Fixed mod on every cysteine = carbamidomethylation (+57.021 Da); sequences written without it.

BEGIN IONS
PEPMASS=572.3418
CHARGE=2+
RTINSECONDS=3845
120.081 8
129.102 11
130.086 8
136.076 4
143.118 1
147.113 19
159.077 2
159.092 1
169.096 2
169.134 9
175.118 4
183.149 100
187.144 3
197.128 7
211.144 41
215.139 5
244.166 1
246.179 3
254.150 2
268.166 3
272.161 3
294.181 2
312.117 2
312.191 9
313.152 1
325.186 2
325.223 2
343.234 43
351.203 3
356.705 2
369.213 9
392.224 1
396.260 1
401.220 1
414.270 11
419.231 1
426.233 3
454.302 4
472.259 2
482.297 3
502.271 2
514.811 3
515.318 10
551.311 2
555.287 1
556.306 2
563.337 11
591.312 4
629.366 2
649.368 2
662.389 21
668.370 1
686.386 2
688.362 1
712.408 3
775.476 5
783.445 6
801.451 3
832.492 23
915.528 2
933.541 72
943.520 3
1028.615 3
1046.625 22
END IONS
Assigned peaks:
y1	147.113
y2	246.179
y3	343.234
y4	414.270
y5	515.318
y6	662.389
y7	775.476
y8	832.492
y9	933.541
y10	1046.625
b2	211.144
b3	312.191
b4	369.213
b5	482.297
b6	629.366
b8	801.451
y1-H2O	129.102
y1-NH3	130.086
y3-H2O	325.223
y4-H2O	396.260
y9-H2O	915.528
y10-H2O	1028.615
y10-H2O^2+	514.811
b3-H2O	294.181
b4-H2O	351.203
b7-H2O	712.408
b8-H2O	783.445
a2	183.149
a5	454.302
precursor-H2O^2+	563.337
int(TG)	159.077
int(AP)	169.096
int(PV-CO)	169.134
int(LT-CO)	187.144
int(PV)	197.128
int(LT)	215.139
int(LTG-H2O)	254.150
int(APV)	268.166
int(LTG)	272.161
int(TGIF)	419.231
imm. F	120.081
Proposed sequence: PLTGIFTAPVK
Confidence in the match: firm, 99%
Other possibilities: none close
Modified residues: none | Share of listed intensity explained: 92% | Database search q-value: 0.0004 | Source protein: C1q domain-containing protein (LOC127368403, A0A8C4E9R9) | Position in protein: 91-101 | Observed mass: 1142.669 Da | Order not shown by the fragments: none

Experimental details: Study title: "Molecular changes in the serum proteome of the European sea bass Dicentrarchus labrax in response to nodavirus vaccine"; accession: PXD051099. Origin (species): Dicentrarchus labrax. Digestion was done with trypsin. The instrument in this experiment was Orbitrap Exploris 480.